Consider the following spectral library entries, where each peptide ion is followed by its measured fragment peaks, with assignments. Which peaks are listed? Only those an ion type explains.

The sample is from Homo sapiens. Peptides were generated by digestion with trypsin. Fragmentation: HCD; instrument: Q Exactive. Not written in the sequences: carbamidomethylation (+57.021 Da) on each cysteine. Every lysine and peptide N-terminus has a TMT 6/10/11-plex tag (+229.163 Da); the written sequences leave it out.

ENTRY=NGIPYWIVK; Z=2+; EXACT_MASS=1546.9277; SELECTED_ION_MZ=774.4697
# m/z,intensity,Ion
136.076,41,immonium Y
159.092,103,immonium W
230.170,580,tag ion
233.128,110,int. PY-28
261.123,172,int. PY
316.218,76,a1
344.213,229,b1
373.240,137,a2
376.276,523,y1
401.235,999,b2
447.203,278,int. PYW
475.344,378,y2
486.324,683,a3
497.292,36,b3-17
514.319,714,b3
560.287,103,int. IPYW
588.428,242,y3
659.356,33,int. PYWIV
932.519,67,a6
937.573,46,y5
960.515,99,b6
1034.624,513,y6
1073.602,53,b7
Confidence: confident

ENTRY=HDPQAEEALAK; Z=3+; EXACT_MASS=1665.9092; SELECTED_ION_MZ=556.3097
# m/z,intensity,Ion
173.092,58,int. AE-28
201.087,108,int. AE
226.119,105,int. PQ
230.170,305,tag ion
241.082,43,int. EE-18
241.631,78,b2^2
259.092,42,int. EE
290.157,81,b3^2
297.156,48,int. PQA
312.120,58,int. AEE-18
330.129,90,int. AEE
354.187,709,b4^2
367.229,169,b1
376.275,382,y1
389.705,365,b5^2
447.312,885,y2
454.227,218,b6^2
482.256,999,b2
518.748,132,b7^2
560.397,391,y3
579.309,76,b3
631.434,232,y4
679.375,64,a4
707.367,199,b4
742.465,52,y5-18
750.410,52,a5
760.474,111,y5
778.405,121,b5
889.517,44,y6
907.444,86,b6
960.551,42,y7
1036.488,46,b7
Confidence: confident

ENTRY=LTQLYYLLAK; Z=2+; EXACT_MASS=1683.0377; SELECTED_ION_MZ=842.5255
# m/z,intensity,Ion
136.076,106,immonium Y
230.113,58,int. TQ
230.170,999,tag ion
315.259,191,a1
343.254,314,b1
376.276,423,y1
444.302,218,b2
447.312,344,y2
544.364,80,a3
560.395,354,y3
572.361,432,b3
673.480,237,y4
685.442,262,b4
836.542,186,y5
848.503,338,b5
983.569,62,a6
999.609,89,y6
1011.569,313,b6
1124.654,243,b7
1341.795,181,y9
Confidence: confident

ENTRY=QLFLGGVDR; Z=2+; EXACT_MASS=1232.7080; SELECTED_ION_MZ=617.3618
# m/z,intensity,Ion
120.081,293,immonium F
158.093,152,y1-17
175.119,999,y1
230.170,928,tag ion
261.160,129,int. LF
273.119,206,y2-17
330.233,288,a1
358.229,555,b1
443.318,56,a2
471.313,328,b2
486.232,52,y5-17
503.257,189,y5
590.388,65,a3
600.377,64,b3-18
608.849,134,parent-17^2
731.466,143,b4
763.411,210,y7
788.493,113,b5
845.508,293,b6
876.496,296,y8
1059.601,138,b8
Confidence: confident

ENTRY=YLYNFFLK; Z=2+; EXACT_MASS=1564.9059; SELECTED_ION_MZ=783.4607
# m/z,intensity,Ion
120.081,147,immonium F
136.076,64,immonium Y
230.171,999,tag ion
278.114,47,int. YN
365.239,224,a1
376.276,510,y1
391.198,20,int. LYN
393.234,553,b1
425.182,24,int. YNF
478.323,100,a2
489.361,240,y2
506.319,371,b2
636.430,198,y3
641.389,66,a3
669.382,156,b3
774.949,44,parent-17^2
897.538,140,y5
902.499,130,a5
930.495,223,b5
1049.567,82,a6
1060.609,157,y6
1077.563,165,b6
1173.686,117,y7
1190.645,60,b7
Confidence: confident